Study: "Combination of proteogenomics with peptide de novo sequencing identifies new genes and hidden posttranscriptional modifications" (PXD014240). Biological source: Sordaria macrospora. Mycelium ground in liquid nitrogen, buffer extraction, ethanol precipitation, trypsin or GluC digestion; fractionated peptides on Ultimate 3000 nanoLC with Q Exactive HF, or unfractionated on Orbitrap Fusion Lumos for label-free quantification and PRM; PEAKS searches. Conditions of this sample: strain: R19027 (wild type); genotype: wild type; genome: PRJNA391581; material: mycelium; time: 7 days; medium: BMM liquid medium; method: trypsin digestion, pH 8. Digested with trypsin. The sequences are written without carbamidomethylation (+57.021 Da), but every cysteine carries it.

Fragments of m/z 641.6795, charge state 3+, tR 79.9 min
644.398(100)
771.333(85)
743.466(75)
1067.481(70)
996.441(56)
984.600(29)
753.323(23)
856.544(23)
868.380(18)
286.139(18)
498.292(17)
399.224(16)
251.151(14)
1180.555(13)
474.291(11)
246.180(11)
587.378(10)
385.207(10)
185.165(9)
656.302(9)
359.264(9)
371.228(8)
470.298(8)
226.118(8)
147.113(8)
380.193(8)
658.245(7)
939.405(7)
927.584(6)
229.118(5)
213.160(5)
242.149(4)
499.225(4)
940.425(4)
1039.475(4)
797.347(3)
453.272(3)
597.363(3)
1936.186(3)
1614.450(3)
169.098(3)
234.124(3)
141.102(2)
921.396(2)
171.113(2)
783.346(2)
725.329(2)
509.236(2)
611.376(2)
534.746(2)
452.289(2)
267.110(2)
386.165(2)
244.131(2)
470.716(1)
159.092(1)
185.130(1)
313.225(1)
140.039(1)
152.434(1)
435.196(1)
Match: LHEEFDPAGALVGLDLVK 99%
Modifications: none
Chemical formula: C88H139N21O27
Calculated monoisotopic mass: 1922.0149 Da
Precursor mass error: +0.9 ppm
Matched intensity: 89%
Source protein: Phosphoglycerate mutase family protein (SMACR_06190, A0A8S8ZRP1)
Protein's organism: Sordaria macrospora
Fragment matches: 141.102 internal PA-CO, 147.113 y1, 169.098 internal PA, 171.113 internal GL, 185.130 internal AL, 185.165 internal LV-CO, 213.160 internal LV, 226.118 internal PAG, 229.118 internal LD, 242.149 internal GAL, 246.180 y2, 251.151 b2, 267.110 internal HE, 286.139 internal GLD, 359.264 y3, 380.193 b3, 385.207 internal VGLD, 386.165 b6++, 399.224 internal GLDL, 474.291 y4, 509.236 b4, 587.378 y5, 644.398 y6, 656.302 b5, 743.466 y7, 753.323 b6-H2O, 771.333 b6, 856.544 y8, 868.380 b7, 921.396 b8-H2O, 927.584 y9, 939.405 b8, 984.600 y10, 996.441 b9, 1039.475 a10, 1067.481 b10, 1180.555 b11